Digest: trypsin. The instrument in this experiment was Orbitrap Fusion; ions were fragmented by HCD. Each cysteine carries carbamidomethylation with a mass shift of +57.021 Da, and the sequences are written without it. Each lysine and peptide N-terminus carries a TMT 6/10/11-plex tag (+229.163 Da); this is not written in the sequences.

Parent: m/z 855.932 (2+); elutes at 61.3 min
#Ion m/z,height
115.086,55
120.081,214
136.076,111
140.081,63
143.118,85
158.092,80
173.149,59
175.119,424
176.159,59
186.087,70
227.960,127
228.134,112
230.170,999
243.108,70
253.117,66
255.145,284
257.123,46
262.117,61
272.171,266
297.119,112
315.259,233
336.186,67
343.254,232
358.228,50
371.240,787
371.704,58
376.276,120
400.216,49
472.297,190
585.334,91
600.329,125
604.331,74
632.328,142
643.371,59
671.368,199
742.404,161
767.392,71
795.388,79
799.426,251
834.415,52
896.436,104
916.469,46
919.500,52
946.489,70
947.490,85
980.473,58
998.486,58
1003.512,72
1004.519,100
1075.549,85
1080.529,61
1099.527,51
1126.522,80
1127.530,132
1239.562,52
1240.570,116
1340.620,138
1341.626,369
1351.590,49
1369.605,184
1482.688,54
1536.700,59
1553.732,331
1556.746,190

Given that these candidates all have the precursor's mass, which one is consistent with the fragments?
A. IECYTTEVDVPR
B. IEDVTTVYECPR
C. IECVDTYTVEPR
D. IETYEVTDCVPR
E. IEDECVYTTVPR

Selected: A, IECYTTEVDVPR. Matched ions (b and y): 13 for A, 5 for B, 7 for C, 7 for D and 7 for E.

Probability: 99%
Labelled peaks: 136.08 Imm-Y; 158.09 y1-NH3; 175.12 y1; 230.17 cleaved tag; 255.15 y2-NH3; 272.17 y2; 315.26 a1; 343.25 b1; 371.24 y3; 472.30 b2; 585.33 y5; 604.33 a3; 632.33 b3; 767.39 a4; 795.39 b4; 896.44 b5; 916.47 y8; 1126.52 b7; 1239.56 y10; 1340.62 b9; 1351.59 y11-NH3